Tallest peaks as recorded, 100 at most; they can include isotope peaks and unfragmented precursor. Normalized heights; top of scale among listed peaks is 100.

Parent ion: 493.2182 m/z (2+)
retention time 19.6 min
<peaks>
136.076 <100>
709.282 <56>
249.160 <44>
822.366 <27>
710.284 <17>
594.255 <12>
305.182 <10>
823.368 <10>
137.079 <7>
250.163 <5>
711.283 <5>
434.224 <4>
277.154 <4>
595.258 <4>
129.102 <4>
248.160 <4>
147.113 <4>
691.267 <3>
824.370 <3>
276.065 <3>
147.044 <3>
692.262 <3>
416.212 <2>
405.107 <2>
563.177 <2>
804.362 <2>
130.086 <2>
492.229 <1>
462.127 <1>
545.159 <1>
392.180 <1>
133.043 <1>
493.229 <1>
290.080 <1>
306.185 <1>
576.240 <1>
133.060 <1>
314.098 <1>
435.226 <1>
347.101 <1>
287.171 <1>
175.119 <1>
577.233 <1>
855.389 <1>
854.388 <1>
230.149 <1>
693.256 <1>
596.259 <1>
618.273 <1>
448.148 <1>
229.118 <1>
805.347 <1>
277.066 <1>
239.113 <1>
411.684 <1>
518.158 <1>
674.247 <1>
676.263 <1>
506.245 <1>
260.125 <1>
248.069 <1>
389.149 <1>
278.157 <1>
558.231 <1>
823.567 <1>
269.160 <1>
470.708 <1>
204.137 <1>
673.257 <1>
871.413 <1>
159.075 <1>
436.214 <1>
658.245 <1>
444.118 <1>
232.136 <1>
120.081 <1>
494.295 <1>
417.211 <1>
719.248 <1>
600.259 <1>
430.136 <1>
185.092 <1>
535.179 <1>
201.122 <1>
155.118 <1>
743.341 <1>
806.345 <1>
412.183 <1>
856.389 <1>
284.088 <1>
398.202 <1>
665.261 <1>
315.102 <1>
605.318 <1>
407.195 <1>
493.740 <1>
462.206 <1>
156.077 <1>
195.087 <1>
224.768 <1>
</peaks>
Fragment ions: 147.113 is y1, 248.160 is y2, 305.182 is y3, 434.224 is y4, 594.255 is y5, 709.282 is y6, 822.366 is y7, 411.684 is y7^2, 277.154 is b2, 392.180 is b3, 129.102 is y1-H2O, 130.086 is y1-NH3, 230.149 is y2-H2O, 287.171 is y3-H2O, 416.212 is y4-H2O, 576.240 is y5-H2O, 577.233 is y5-NH3, 691.267 is y6-H2O, 692.262 is y6-NH3, 804.362 is y7-H2O, 249.160 is a2, 159.075 is internal GT, 201.122 is internal LD-CO, 229.118 is internal LD, 248.069 is internal DC(+57.02)-CO, 276.065 is internal DC(+57.02), 290.080 is internal C(+57.02)E, 347.101 is internal C(+57.02)EG, 389.149 is internal LDC(+57.02), 405.107 is internal DC(+57.02)E, 448.148 is internal C(+57.02)EGT, 462.127 is internal DC(+57.02)EG, 133.043 is immonium C(cam), 136.076 is immonium Y, 137.079 is immonium Y+i, 250.163 is a2+i, 277.066 is internal DC(+57.02)+i, 278.157 is b2+i, 306.185 is y3+i, 412.183 is y7^2+i, 417.211 is y4-H2O+i, 435.226 is y4+i, 595.258 is y5+i, 596.259 is y5+2i, 710.284 is y6+i, 711.283 is y6+2i, 823.368 is y7+i, 824.370 is y7+2i
Top candidate: YLDC(+57.02)EGTK (confidence 0.99)
Monoisotopic mass: 984.4222 Da
Precursor error: -0.4 ppm
Backbone bonds with an ion: 7 of 7
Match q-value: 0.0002
Precursor neutral mass: 984.422 Da
Residues whose order the peaks leave open: none

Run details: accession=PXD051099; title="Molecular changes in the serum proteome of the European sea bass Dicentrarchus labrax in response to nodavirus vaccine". Species: Dicentrarchus labrax. Sample details: material: blood serum. Proteins were subjected to digestion with trypsin. Instrument: Orbitrap Exploris 480.